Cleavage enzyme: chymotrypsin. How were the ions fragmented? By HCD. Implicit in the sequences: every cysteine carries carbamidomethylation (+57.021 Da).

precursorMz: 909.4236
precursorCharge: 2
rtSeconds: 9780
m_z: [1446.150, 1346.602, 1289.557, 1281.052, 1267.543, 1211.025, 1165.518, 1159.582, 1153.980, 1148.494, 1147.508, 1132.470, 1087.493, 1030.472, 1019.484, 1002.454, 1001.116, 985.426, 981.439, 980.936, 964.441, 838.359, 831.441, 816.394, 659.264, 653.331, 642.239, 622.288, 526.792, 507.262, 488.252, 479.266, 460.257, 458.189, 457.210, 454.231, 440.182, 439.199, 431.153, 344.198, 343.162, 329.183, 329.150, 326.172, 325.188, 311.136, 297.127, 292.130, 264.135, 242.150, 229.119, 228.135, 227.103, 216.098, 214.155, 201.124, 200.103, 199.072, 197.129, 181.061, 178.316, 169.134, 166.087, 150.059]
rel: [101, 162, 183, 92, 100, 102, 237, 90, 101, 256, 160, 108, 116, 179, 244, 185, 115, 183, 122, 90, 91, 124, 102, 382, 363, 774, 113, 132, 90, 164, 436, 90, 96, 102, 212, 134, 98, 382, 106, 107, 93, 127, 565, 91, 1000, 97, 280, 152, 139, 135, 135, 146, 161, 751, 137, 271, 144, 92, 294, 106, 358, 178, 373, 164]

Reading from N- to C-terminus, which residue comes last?
Phenylalanine [F].

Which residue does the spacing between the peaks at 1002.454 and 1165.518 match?
A gap of 163.064 fits tyrosine (Y), residue mass 163.063.

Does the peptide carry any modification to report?
No, there is none to report.

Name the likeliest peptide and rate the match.
1. DINDNSPVFYPVQYF (0.99)

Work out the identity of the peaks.
166.09 -> y1; 201.12 -> a2; 229.12 -> b2; 325.19 -> PVQ internal; 329.15 -> y2; 343.16 -> b3; 344.20 -> PVF internal; 431.15 -> NDNS internal; 439.20 -> y3-H2O; 440.18 -> b4-H2O; 457.21 -> y3; 458.19 -> b4; 488.25 -> YPVQ internal; 507.26 -> PVFY internal; 642.24 -> b6-NH3; 653.33 -> y5; 659.26 -> b6; 816.39 -> y6; 838.36 -> b8-NH3; 985.43 -> b9-NH3; 1002.45 -> b9; 1147.51 -> b10-H2O; 1148.49 -> b10-NH3; 1159.58 -> y9; 1165.52 -> b10

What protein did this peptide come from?
Protocadherin Fat 4 (FAT4, Q6V0I7), residues 681 to 695.

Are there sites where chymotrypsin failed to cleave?
Uncut after F9 and Y14; total 2.

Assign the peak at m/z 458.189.
mz=458.189; ion=b4; description=the first 4 residues (DIND), charge 1+

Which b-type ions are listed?
b2, b3, b4, b6, b9 and b10.